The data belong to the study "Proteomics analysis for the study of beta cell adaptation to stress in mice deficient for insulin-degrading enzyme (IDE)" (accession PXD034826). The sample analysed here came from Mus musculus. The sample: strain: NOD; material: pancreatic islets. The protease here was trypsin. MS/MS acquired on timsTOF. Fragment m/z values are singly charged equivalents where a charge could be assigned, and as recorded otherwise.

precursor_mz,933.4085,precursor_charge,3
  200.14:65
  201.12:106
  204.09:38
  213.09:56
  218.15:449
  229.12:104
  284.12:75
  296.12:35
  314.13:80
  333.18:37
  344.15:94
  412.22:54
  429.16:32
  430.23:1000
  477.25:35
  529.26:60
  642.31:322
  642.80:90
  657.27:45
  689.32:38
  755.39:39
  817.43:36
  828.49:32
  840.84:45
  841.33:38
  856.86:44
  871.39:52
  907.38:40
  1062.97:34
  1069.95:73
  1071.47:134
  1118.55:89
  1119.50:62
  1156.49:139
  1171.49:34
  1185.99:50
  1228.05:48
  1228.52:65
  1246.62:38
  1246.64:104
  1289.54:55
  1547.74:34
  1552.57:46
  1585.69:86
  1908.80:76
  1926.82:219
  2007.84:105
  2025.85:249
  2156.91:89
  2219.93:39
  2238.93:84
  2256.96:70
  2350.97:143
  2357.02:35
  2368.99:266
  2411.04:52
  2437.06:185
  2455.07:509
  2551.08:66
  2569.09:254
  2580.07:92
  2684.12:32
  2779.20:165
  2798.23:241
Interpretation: IDDPTDSKPEDWDKPEHIPDPDAK plus a calcium ion in place of two protons (+37.947 Da), site not determined (prob. 0.90)
Species: Mus musculus | Neutral mass: 2797.204 Da
Fragment matches:
  200.14:65 y2-H2O
  201.12:106 a2
  204.09:38 n/a
  213.09:56 internal-DP
  218.15:449 y2
  229.12:104 b2
  284.12:75 internal-PDA
  296.12:35 internal-DPT-H2O
  314.13:80 internal-DPT
  333.18:37 y3
  344.15:94 b3
  412.22:54 y4-H2O
  429.16:32 internal-DDPT
  430.23:1000 y4
  477.25:35 internal-PEHI
  529.26:60 internal-PTDSK
  642.31:322 y6
  642.80:90 n/a
  657.27:45 b6
  689.32:38 internal-PEHIPD
  755.39:39 y7
  817.43:36 n/a
  828.49:32 n/a
  840.84:45 b14²⁺
  841.33:38 n/a
  856.86:44 n/a
  871.39:52 n/a
  907.38:40 n/a
  1062.97:34 n/a
  1069.95:73 b18-H2O²⁺
  1071.47:134 y18²⁺
  1118.55:89 y10
  1119.50:62 n/a
  1156.49:139 n/a
  1171.49:34 n/a
  1185.99:50 n/a
  1228.05:48 y21²⁺
  1228.52:65 n/a
  1246.62:38 n/a
  1246.64:104 y11
  1289.54:55 n/a
  1547.74:34 y13
  1552.57:46 b13
  1585.69:86 n/a
  1908.80:76 y16-H2O
  1926.82:219 y16
  2007.84:105 n/a
  2025.85:249 n/a
  2156.91:89 b18
  2219.93:39 n/a
  2238.93:84 n/a
  2256.96:70 y19
  2350.97:143 b20-H2O
  2357.02:35 n/a
  2368.99:266 b20
  2411.04:52 n/a
  2437.06:185 y21-H2O
  2455.07:509 y21
  2551.08:66 n/a
  2569.09:254 n/a
  2580.07:92 n/a
  2684.12:32 n/a
  2779.20:165 n/a
  2798.23:241 p